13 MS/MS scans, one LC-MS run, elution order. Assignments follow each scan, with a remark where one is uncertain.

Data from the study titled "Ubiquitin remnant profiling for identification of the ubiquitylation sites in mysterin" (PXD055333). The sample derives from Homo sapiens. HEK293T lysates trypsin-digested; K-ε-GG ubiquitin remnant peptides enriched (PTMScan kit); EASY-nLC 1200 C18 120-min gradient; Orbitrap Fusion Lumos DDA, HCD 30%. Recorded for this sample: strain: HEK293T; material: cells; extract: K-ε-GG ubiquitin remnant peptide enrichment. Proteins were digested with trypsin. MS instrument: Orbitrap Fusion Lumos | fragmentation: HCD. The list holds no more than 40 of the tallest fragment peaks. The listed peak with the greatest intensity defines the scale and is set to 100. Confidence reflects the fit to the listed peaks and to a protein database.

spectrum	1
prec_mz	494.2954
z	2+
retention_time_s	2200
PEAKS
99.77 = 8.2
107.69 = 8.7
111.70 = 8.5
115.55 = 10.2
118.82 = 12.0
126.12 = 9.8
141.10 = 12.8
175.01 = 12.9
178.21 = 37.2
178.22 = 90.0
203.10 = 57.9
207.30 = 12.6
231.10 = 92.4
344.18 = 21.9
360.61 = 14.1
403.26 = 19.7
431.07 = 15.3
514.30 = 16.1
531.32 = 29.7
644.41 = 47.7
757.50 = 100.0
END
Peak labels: 403.26 -> y3 | 531.32 -> y5 | 644.41 -> y6 | 757.50 -> y7 | 231.10 -> b2 | 344.18 -> b3 | 514.30 -> y5-NH3 | 203.10 -> a2
Proposed sequence: TELLAGQKK (fairly confident, 95%)
Explained intensity: 60%
Cleavages seen: 4 of 8
Neutral mass: 986.576 Da

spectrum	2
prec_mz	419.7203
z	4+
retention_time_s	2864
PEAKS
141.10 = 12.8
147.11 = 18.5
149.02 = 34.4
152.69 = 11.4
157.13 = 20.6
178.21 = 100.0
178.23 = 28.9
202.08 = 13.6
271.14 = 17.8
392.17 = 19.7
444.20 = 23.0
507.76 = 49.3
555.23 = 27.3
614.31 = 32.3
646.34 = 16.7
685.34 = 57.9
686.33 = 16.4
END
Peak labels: 147.11 -> y1 | 444.20 -> y3 | 614.31 -> y5 | 685.34 -> y6 | 507.76 -> y8++ | 157.13 -> a2 | 202.08 -> int SN
Proposed sequence: LASNYISK(gg)AGIC(cam)HK (fairly confident, 90%)
Explained intensity: 43%
Cleavages seen: 5 of 13
Neutral mass: 1674.852 Da

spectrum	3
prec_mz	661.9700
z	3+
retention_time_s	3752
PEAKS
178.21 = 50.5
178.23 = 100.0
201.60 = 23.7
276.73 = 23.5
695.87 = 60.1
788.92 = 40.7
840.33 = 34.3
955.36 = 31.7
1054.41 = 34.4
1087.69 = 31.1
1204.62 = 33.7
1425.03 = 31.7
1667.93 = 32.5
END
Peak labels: 840.33 -> y7 | 955.36 -> y8 | 1054.41 -> y9
Proposed sequence: VK(gg)DSLIC(cam)VDC(cam)AMESSR (tentative, 60%)
Neutral mass: 1982.888 Da

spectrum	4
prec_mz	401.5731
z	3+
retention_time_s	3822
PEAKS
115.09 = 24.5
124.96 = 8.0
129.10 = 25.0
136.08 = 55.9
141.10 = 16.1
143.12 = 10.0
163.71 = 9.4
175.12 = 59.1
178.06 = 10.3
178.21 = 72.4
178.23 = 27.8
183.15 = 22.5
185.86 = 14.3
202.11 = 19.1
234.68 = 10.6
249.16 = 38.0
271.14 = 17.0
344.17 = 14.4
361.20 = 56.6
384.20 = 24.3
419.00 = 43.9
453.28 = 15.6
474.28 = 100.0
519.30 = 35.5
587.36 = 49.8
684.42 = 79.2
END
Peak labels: 175.12 -> y1 | 361.20 -> y2 | 474.28 -> y3 | 684.42 -> y5 | 519.30 -> b3 | 344.17 -> y2-NH3 | 249.16 -> a2 | 453.28 -> int K(gg)PI | 136.08 -> Imm-Y
Proposed sequence: LYK(gg)PILWR (confident, 99%)
Explained intensity: 53%
Cleavages seen: 4 of 7
Neutral mass: 1201.697 Da

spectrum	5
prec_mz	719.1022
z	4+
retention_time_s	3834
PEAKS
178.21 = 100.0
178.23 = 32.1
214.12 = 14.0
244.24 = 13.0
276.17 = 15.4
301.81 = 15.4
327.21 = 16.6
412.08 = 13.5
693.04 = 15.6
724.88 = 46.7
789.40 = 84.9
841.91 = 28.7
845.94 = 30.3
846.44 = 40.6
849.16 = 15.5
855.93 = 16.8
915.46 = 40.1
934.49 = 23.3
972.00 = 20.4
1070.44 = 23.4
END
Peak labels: 934.49 -> y8 | 724.88 -> y13++ | 789.40 -> y14++ | 845.94 -> y15++ | 1070.44 -> b11 | 846.44 -> y15++ M+1
Proposed sequence: SGELQGGPDDNLIEGGGTK(gg)FVC(cam)KPGAR (tentative, 60%)
Neutral mass: 2872.380 Da

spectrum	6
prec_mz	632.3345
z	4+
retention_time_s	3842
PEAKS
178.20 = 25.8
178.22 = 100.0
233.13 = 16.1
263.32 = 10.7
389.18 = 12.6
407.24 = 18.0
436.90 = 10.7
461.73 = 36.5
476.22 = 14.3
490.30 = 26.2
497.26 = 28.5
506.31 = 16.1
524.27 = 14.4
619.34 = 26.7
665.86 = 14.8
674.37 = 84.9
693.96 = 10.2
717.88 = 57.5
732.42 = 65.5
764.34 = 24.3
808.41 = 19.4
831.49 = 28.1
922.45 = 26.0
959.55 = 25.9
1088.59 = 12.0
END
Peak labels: 490.30 -> y3 | 619.34 -> y4 | 732.42 -> y5 | 831.49 -> y6 | 959.55 -> y7 | 674.37 -> y10++ | 717.88 -> y11++ | 407.24 -> b4 | 506.31 -> b5 | 808.41 -> b8 | 922.45 -> b9 | 461.73 -> b9++ | 497.26 -> b10++ | 665.86 -> y10-NH3++ | 389.18 -> int PYQ | 476.22 -> int SPYQ
Proposed sequence: LGHVVMGNNAVSPYQQVIEK(gg)TK (confident, 99%)
Explained intensity: 69%
Cleavages seen: 12 of 21
Neutral mass: 2525.309 Da

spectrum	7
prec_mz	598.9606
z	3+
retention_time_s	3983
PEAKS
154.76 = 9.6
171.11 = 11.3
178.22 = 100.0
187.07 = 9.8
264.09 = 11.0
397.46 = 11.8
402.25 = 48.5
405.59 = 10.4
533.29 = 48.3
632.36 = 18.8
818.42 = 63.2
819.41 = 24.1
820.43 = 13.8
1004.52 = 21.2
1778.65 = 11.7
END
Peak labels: 402.25 -> y4 | 533.29 -> y5 | 632.36 -> y6 | 818.42 -> y8 | 1004.52 -> y10 | 171.11 -> b2 | 187.07 -> int GE
Proposed sequence: IGSC(cam)MK(gg)SVGEVMGIGR (fairly confident, 90%)
Explained intensity: 53%
Cleavages seen: 6 of 15
Neutral mass: 1793.860 Da

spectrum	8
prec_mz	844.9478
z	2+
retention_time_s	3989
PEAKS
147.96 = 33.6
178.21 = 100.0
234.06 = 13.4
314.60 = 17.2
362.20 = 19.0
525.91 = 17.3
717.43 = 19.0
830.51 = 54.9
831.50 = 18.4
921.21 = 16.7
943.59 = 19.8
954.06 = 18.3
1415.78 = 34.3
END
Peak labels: 362.20 -> y3 | 717.43 -> y5 | 830.51 -> y6 | 943.59 -> y7 | 1415.78 -> y11
Proposed sequence: IC(cam)DDELILIK(gg)NTK (fairly confident, 85%); IC(cam)DDELILIKNTK(gg) (doubtful, 5%)
Same sequence; the site is what is uncertain.
Explained intensity: 38%
Cleavages seen: 5 of 12
Neutral mass: 1687.881 Da

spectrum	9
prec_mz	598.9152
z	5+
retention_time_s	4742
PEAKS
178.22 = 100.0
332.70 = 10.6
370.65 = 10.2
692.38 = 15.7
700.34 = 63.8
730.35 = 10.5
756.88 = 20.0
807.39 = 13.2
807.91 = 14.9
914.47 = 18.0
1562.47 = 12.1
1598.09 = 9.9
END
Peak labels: 700.34 -> y10++ | 756.88 -> y11++ | 807.39 -> y12++ | 692.38 -> b7
Proposed sequence: GIDIHGVPYVINVTLPDEK(gg)QNYVHR (tentative, 60%)
Neutral mass: 2989.540 Da

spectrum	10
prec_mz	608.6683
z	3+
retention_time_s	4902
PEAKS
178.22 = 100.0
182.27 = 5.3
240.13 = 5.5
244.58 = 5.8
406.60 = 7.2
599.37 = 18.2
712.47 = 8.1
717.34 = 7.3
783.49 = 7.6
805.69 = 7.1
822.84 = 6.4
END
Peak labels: 599.37 -> y5 | 712.47 -> y6 | 783.49 -> y7
Proposed sequence: TGTGK(gg)TFSFAIPLIEK (tentative, 60%)
Neutral mass: 1822.983 Da

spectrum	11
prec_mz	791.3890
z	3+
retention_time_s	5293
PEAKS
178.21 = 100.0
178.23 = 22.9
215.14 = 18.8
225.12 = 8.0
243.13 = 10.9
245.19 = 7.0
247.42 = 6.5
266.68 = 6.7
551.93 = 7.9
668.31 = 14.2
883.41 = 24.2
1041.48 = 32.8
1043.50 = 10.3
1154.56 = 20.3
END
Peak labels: 668.31 -> y5 | 883.41 -> y7 | 1041.48 -> y9 | 1154.56 -> y10 | 243.13 -> b2 | 225.12 -> b2-H2O | 215.14 -> a2
Proposed sequence: EILQEFESK(gg)LSASQSC(cam)VFR (fairly confident, 90%)
Explained intensity: 44%
Cleavages seen: 5 of 18
Neutral mass: 2371.145 Da

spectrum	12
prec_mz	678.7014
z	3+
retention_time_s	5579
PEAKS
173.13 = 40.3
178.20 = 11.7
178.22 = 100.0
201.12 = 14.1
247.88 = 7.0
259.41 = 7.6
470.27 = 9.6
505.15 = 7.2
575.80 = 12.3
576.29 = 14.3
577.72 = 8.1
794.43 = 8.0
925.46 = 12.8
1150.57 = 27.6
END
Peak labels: 794.43 -> y6 | 925.46 -> y7 | 1150.57 -> y9 | 575.80 -> y9++ | 201.12 -> b2 | 173.13 -> a2 | 470.27 -> int LNK(gg)
Proposed sequence: SILNK(gg)LTPQMFQQLMK (fairly confident, 90%)
Explained intensity: 44%
Cleavages seen: 4 of 15
Neutral mass: 2033.082 Da

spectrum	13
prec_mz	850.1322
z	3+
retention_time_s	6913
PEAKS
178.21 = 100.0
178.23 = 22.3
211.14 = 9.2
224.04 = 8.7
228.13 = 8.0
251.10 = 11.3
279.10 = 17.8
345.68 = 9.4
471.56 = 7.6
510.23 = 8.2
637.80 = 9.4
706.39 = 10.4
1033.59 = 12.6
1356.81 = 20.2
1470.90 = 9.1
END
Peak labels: 706.39 -> y5 | 1033.59 -> y8 | 1356.81 -> y11 | 279.10 -> b2 | 251.10 -> a2
Proposed sequence: DYVLNC(cam)SILNPLLTLLTK(gg)STR (tentative, 60%)
Neutral mass: 2547.375 Da